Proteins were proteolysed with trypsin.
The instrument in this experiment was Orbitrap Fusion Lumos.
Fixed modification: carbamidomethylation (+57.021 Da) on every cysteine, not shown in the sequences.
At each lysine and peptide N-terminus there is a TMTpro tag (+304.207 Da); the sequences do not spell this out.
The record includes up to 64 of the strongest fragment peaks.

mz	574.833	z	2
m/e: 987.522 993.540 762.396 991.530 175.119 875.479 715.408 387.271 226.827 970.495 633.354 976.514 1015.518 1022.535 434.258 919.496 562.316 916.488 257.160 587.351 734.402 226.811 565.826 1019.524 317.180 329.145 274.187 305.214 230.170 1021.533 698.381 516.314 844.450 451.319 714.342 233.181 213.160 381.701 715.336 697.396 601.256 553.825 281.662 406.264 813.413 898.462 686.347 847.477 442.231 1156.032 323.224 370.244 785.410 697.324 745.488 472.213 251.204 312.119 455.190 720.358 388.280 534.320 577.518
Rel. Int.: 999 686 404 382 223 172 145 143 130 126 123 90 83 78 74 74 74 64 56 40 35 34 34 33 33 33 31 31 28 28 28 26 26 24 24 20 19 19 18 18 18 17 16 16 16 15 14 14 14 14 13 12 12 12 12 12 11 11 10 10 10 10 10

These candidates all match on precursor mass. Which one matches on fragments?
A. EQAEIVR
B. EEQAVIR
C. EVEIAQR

EQAEIVR (A). Match counts for b and y ions: 11 for A, 5 for B and 3 for C.

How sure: 0.99
Assigned peaks: y1 at 175.12; y2-17 at 257.16; y2 at 274.19; cleaved tag at 305.21; int QAE at 329.15; y3-17 at 370.24; y3 at 387.27; a1 at 406.26; b1 at 434.26; int QAEI at 442.23; y4 at 516.31; a2 at 534.32; b2 at 562.32; p-18^2 at 565.83; y5 at 587.35; b3 at 633.35; y6-18 at 697.40; y6-17 at 698.38; y6 at 715.41; a4 at 734.40; b4 at 762.40; b5 at 875.48